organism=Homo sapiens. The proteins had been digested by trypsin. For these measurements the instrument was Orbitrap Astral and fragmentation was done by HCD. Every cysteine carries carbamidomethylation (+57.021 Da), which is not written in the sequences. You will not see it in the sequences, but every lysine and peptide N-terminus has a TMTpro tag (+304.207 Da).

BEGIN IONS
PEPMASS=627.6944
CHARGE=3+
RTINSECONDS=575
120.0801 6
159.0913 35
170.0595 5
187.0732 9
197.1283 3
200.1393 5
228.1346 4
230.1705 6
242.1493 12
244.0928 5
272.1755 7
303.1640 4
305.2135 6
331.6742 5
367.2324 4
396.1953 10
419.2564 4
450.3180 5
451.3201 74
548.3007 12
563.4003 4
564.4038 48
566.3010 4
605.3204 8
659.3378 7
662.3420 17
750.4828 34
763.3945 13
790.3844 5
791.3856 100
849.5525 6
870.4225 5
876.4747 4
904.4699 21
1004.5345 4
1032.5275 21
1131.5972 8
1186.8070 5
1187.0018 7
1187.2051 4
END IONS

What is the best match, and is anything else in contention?
GGEGGELQVWIK
Confidence: very strong
Other candidates: none

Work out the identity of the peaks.
W immonium at 159.0913, internal GE at 187.0732, internal QV-28 at 200.1393, internal QV at 228.1346, internal LQ at 242.1493, internal GEG at 244.0928, intact tag at 305.2135, y3-17(2+) at 367.2324, b2 at 419.2564, y1 at 451.3201, b3 at 548.3007, y2 at 564.4038, b4 at 605.3204, b5 at 662.3420, y3 at 750.4828, a6 at 763.3945, b6 at 791.3856, y4 at 849.5525, a7 at 876.4747, b7 at 904.4699, a8 at 1004.5345, b8 at 1032.5275, b9 at 1131.5972

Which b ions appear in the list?
b2, b3, b4, b5, b6, b7, b8 and b9.

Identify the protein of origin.
Synaptotagmin-like protein 4 (SYTL4, Q96C24), residues 522 to 533.

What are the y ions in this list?
y1, y2, y3 and y4.